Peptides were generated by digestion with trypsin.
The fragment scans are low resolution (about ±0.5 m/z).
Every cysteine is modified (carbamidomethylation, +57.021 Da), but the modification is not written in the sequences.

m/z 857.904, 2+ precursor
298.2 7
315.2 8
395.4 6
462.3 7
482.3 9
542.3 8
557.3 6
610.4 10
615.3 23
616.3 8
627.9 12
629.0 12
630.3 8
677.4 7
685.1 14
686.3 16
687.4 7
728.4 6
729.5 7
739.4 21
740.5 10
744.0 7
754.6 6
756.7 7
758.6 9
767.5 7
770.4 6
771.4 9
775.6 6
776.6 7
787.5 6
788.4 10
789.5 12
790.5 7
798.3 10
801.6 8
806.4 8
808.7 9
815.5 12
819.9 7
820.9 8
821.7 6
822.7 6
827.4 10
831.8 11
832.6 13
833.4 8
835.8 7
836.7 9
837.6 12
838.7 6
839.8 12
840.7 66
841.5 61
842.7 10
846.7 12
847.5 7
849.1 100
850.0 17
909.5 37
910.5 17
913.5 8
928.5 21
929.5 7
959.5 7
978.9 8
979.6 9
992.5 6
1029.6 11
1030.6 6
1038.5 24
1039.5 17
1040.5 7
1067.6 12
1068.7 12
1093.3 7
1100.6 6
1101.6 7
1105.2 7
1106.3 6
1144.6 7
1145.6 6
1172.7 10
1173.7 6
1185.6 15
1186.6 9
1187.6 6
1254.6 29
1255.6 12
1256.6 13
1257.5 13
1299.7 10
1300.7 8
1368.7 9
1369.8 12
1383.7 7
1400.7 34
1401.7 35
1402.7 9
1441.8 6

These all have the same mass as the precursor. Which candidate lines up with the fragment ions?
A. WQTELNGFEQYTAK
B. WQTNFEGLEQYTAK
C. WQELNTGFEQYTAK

B
The counts of b and y ions that match are 7 for A, 12 for B and 7 for C.

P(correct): 99%
Ion assignments: 482.3 (y4), 610.4 (y5), 739.4 (y6), 909.5 (y8), 1038.5 (y9), 1185.6 (y10), 1299.7 (y11), 1400.7 (y12), 315.2 (b2), 677.4 (b5), 806.4 (b6), 1383.7 (y12-NH3), 298.2 (b2-NH3), 788.4 (b6-H2O), 959.5 (b8-NH3), 1368.7 (a11), 849.1 (precursor-H2O++), 740.5 (y6 iso1), 910.5 (y8 iso1), 1039.5 (y9 iso1), 1186.6 (y10 iso1), 1300.7 (y11 iso1), 1401.7 (y12 iso1)